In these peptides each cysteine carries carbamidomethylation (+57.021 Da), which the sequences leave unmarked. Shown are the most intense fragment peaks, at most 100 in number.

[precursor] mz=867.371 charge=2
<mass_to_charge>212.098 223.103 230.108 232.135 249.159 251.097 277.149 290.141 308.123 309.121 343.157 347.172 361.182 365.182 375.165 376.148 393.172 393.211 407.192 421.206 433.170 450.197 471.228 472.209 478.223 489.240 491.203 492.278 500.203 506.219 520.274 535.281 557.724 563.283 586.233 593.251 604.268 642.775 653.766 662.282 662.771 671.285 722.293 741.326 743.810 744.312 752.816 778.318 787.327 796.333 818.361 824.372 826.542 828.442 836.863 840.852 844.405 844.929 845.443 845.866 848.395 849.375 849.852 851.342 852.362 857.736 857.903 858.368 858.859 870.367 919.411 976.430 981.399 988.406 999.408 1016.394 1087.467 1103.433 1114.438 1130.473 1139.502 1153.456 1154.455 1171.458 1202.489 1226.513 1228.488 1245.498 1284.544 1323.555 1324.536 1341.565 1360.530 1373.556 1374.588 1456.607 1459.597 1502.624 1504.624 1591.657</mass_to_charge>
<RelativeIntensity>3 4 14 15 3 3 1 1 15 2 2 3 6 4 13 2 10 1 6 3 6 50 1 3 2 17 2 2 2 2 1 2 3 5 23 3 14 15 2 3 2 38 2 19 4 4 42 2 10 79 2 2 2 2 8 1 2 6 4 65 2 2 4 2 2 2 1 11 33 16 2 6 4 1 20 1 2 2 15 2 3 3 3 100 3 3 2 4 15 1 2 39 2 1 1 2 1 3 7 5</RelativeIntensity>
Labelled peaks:
  308.12 int(SYG)
  361.18 y3
  365.18 a3
  375.17 b3-H2O
  393.17 b3
  421.21 int(SYGI)
  450.20 b4
  471.23 y4-H2O
  472.21 y4-NH3
  489.24 y4
  491.20 y8-H2O²⁺
  557.72 y9²⁺
  563.28 b5
  586.23 y10²⁺
  604.27 y5
  642.78 y11²⁺
  662.28 y12-H2O²⁺
  662.77 y12-NH3²⁺
  671.29 y12²⁺
  741.33 y6
  743.81 y13-H2O²⁺
  744.31 y13-H2O²⁺ 13C
  752.82 y13²⁺
  787.33 y14-H2O²⁺
  796.33 y14²⁺
  852.36 y7-H2O
  858.37 parent-H2O²⁺
  858.86 parent-NH3²⁺
  870.37 y7
  981.40 y8-H2O
  999.41 y8
  1114.44 y9
  1130.47 b10
  1153.46 y10-H2O
  1154.46 y10-H2O 13C
  1171.46 y10
  1245.50 b11
  1284.54 y11
  1323.56 y12-H2O
  1324.54 y12-NH3
  1341.57 y12
  1373.56 b12
  1504.62 y13
  1591.66 y14
Suggested sequence: (+43.01)-VSYGIGDEEHDQEGR
Certainty: near certain
Formula: C70H104N22O30 | Calculated mass: 1732.7289 Da | Explained intensity: 75% | Backbone bonds with an ion: 12 of 14 | Protein match: DNA repair nuclease/redox regulator APEX1 (APEX1, P27695) | Residues: 142-156

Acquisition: Sample from Homo sapiens. Experimental condition: strain: BT-474; material: cultured breast cancer cells; extract: full proteome, hydrophilic strong anion exchange fractionation; fraction: 24. Proteolytic enzyme: trypsin. Fragmentation | HCD.